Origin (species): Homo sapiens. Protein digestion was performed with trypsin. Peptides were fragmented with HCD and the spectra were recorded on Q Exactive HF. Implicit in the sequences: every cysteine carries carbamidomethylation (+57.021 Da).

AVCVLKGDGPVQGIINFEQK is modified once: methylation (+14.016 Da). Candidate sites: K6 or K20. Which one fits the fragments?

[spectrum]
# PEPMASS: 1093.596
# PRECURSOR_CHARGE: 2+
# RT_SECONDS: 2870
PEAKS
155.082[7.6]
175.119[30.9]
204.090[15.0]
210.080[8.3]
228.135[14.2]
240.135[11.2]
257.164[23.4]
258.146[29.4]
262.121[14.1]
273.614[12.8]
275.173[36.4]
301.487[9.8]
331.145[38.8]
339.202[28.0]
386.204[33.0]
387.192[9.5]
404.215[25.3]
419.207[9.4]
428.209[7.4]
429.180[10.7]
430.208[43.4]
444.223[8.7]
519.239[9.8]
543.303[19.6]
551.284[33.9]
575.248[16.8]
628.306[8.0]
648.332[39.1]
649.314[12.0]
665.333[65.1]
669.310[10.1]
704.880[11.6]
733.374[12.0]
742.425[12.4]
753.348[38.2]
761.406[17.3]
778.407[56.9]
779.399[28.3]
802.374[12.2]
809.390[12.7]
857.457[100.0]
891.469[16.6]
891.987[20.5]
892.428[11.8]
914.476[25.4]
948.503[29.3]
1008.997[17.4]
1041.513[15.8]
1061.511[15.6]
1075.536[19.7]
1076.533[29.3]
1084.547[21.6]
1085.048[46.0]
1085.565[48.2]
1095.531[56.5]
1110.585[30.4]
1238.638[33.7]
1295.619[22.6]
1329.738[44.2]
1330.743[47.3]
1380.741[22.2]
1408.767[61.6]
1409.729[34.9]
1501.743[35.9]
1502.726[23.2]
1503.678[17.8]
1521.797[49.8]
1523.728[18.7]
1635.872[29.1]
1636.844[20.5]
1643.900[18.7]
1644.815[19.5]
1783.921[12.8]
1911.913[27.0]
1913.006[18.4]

AVCVLK(+14.02)GDGPVQGIINFEQK, modified at K6. y_5 at 665.333, b_8 at 857.457 and b_14 at 1408.767: consistent with K6, not with K20.

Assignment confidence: strong, 90%
Ions assigned:
155.082 → int GP
228.135 → int VQ
258.146 → y_2-NH3
262.121 → int NF
275.173 → y_2
331.145 → b_3
386.204 → y_3-H2O
387.192 → y_3-NH3
404.215 → y_3
430.208 → b_4
543.303 → b_5
551.284 → y_4
648.332 → b_13(2+)
665.333 → y_5
704.880 → b_14(2+)
742.425 → b_7
778.407 → y_6
857.457 → b_8
891.987 → b_17(2+)
914.476 → b_9
948.503 → y_8
1110.585 → b_11
1238.638 → b_12
1329.738 → y_12
1330.743 → y_12 iso1
1408.767 → b_14
1501.743 → y_14
1635.872 → b_16
1643.900 → y_15